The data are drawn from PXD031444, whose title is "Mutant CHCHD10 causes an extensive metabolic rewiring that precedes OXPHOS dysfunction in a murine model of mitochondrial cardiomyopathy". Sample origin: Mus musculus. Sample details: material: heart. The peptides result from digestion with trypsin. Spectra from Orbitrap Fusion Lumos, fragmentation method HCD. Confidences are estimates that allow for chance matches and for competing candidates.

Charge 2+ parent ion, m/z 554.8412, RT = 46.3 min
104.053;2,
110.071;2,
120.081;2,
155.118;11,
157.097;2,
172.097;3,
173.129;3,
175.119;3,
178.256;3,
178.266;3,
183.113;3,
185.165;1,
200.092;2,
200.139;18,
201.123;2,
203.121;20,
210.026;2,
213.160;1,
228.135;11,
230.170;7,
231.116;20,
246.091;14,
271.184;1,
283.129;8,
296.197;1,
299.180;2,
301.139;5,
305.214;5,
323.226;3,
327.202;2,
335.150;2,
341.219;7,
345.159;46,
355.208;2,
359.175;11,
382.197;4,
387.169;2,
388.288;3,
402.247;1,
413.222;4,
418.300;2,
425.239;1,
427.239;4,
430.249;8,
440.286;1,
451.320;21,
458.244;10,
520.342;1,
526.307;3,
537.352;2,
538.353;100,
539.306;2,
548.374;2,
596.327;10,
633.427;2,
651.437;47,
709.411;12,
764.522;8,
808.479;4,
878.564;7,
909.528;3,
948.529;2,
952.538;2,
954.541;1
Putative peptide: VMNLISK(+304.21)
Certainty: 98%
Other possibilities: none in contention
Elemental formula: C43[13C]7H90N10[15N]2O13S
Theoretical neutral mass: 1107.6647 Da
Error: +2.9 ppm
Cleavages seen: 5 of 6
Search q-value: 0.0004
From protein: Hsc70-interacting protein (St13, Q99L47)
Protein positions: 356-362
Order taken from the database: V1-M2
What each peak is:
104.053 imm M
173.129 int IS-28
183.113 int IS-18
200.139 int NL-28
201.123 int IS
203.121 a2
228.135 int NL
231.116 b2
246.091 int MN
305.214 intact tag
341.219 int NLI
345.159 b3
359.175 int MNL
430.249 a4
451.320 y1
458.244 b4
520.342 y2-18
538.353 y2
633.427 y3-18
651.437 y3
764.522 y4
878.564 y5